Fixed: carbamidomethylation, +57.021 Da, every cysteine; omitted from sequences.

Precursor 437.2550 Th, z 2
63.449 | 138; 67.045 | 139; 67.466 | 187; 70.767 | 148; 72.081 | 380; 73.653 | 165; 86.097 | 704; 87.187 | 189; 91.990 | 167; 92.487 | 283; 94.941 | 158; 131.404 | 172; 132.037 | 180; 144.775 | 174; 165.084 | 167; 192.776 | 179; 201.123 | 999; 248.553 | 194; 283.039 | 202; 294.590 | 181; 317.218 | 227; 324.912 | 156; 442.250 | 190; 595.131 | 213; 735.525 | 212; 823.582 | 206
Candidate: VTLDQVAK
Confidence in the match: fairly confident, 85%
Modifications: none
Calculated mass: 872.4967 Da
Matched intensity: 37%
Bonds covered: 2 of 7
Source protein: Hydroxysteroid (17-beta) dehydrogenase 3 (HSD17B3, A0A671THP9)
Fragment ions: imm(V) 72.081; imm(L/I) 86.097; b2 201.123; y3 317.218

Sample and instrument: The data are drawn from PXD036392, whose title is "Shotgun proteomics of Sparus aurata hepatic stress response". Organism: Sparus aurata. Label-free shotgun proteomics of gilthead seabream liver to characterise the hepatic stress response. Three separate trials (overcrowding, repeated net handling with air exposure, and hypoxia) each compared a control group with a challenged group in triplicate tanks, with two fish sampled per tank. Sample details: material: liver; trial: overcrowding; time: 54 days. Digest: trypsin. Instrument | Q Exactive.